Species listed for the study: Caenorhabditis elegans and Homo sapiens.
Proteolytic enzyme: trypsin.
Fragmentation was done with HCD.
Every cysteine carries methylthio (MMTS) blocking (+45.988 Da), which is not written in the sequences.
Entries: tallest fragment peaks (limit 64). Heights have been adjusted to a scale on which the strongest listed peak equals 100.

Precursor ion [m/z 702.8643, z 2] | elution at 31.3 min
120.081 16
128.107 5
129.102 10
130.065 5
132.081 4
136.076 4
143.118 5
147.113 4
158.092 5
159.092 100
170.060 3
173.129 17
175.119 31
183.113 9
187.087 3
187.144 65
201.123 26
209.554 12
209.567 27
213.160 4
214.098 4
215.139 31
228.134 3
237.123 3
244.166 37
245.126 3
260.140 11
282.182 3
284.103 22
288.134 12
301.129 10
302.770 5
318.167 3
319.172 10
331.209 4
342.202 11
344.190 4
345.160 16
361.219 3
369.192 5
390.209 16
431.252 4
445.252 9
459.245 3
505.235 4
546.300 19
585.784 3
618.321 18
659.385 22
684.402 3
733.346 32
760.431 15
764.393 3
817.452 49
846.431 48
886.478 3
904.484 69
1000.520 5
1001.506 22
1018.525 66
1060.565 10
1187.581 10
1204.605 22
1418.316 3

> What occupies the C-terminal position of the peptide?
Arginine (R).

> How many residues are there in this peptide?
Peptide length = 13 residues.

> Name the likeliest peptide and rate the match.
VTWNSGTLTNGVR (0.99)

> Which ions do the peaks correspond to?
y1-NH3: 158.092
Imm-W: 159.092
a2: 173.129
y1: 175.119
b2-H2O: 183.113
int. TL-CO: 187.144
b2: 201.123
int. TL: 215.139
int. TW-CO: 260.140
int. TW: 288.134
int. WN: 301.129
y3: 331.209
b3-H2O: 369.192
y4: 445.252
y5: 546.300
y6: 659.385
y7: 760.431
y8: 817.452
y9-H2O: 886.478
y9: 904.484
y10-H2O: 1000.520
y10-NH3: 1001.506
y10: 1018.525
y11-NH3: 1187.581
y11: 1204.605